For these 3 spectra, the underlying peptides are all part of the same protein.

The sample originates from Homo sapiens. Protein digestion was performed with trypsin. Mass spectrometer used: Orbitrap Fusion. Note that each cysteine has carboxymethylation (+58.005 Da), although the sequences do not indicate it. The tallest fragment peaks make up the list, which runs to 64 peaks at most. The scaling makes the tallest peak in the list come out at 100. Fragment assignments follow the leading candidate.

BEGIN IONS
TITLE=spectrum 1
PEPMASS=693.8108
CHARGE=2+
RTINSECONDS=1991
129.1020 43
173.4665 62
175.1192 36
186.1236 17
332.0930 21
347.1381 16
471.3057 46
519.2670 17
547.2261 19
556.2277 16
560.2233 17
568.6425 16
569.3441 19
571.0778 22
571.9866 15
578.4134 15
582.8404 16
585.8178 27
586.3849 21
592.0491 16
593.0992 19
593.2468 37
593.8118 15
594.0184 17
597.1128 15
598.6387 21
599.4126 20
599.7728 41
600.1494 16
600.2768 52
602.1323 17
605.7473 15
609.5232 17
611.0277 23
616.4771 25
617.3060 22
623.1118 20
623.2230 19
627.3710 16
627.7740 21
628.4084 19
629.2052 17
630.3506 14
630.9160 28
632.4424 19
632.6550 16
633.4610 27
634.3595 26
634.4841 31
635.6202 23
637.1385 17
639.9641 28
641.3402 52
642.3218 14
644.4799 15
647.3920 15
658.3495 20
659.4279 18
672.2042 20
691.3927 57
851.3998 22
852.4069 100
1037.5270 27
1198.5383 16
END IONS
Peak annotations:
  175.1192 y1
  471.3057 y4
  691.3927 y6
  852.4069 y7
  1037.5270 y9
  519.2670 y9++
  1198.5383 y10
  599.7728 y10++
  332.0930 b3-H2O
  347.1381 internal-CGK
  600.2768 y10++ M+1
Sequence: STCGKCGYPAKR
Confidence: 0.99

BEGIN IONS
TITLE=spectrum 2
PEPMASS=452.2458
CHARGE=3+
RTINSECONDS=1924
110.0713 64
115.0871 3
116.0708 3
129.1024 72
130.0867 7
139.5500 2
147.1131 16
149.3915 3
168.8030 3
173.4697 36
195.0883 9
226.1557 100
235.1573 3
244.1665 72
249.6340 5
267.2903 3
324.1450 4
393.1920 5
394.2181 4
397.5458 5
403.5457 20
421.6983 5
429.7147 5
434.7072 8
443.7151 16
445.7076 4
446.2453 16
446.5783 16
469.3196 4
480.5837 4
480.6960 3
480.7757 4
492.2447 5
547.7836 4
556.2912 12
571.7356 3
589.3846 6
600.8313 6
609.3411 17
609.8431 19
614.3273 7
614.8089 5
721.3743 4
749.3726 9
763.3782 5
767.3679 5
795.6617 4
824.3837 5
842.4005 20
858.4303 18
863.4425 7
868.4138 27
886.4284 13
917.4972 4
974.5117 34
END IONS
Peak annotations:
  147.1131 y1
  244.1665 y2
  469.3196 y4
  235.1573 y4++
  609.3411 y11++
  195.0883 b2
  249.6340 b4++
  393.1920 b7++
  886.4284 b8
  443.7151 b8++
  492.2447 b9++
  556.2912 b10++
  129.1024 y1-H2O
  130.0867 y1-NH3
  226.1557 y2-H2O
  600.8313 y11-NH3++
  324.1450 b3-H2O
  767.3679 b7-H2O
  868.4138 b8-H2O
  434.7072 b8-H2O++
  547.7836 b10-NH3++
  858.4303 a8
  446.2453 prec-H2O+++
  446.5783 prec-NH3+++
  110.0713 imm H
  609.8431 y11++ M+1
Sequence: HGFREGTTPKPK
Confidence: 0.99

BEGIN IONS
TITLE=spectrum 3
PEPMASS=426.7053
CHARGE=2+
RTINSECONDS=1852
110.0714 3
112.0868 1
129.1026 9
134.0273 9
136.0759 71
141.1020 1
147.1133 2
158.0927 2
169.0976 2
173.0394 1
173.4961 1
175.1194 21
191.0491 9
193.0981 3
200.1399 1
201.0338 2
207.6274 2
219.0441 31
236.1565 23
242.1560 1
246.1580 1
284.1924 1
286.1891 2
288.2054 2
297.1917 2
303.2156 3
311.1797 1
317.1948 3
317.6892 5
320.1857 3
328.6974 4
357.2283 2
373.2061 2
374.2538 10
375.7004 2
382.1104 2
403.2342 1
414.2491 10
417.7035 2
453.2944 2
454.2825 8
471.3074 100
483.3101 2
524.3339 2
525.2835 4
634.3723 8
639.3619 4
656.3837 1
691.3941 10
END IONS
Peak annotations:
  175.1194 y1
  303.2156 y2
  374.2538 y3
  471.3074 y4
  236.1565 y4++
  634.3723 y5
  317.6892 y5++
  691.3941 y6
  219.0441 b2
  382.1104 b3
  158.0927 y1-NH3
  286.1891 y2-NH3
  357.2283 y3-NH3
  453.2944 y4-H2O
  454.2825 y4-NH3
  201.0338 b2-H2O
  134.0273 a1
  191.0491 a2
  417.7035 prec-H2O++
  141.1020 internal-PA-CO
  169.0976 internal-PA
  200.1399 internal-AK
  297.1917 internal-PAK
  112.0868 imm R-NH3
  136.0759 imm Y
Sequence: CGYPAKR
Confidence: 0.99

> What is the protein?
Large ribosomal subunit protein eL37 (RPL37, P61927).

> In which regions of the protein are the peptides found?
STCGKCGYPAKR (32-43), CGYPAKR (37-43), HGFREGTTPKPK (76-87).

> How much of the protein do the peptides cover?
covered=24; length=97 residues; coverage=25%